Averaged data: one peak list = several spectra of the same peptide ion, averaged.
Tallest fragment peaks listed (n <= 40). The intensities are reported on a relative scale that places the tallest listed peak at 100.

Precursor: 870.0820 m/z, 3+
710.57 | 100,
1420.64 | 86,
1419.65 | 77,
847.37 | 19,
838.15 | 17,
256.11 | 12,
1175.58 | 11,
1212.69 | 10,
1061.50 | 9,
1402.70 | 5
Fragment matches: {"847.37": "y7", "1061.50": "y9", "1175.58": "y10", "1419.65": "y12", "710.57": "y12^2", "838.15": "y15^2", "1402.70": "y12-NH3"}
Proposed peptide: NDFSDIELAAIPFNTLADHYGER
Probability: 0.60

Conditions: The sample was sourced from Escherichia coli. Fragmentation type: HCD. Expect fragment mass errors of up to 0.5 m/z.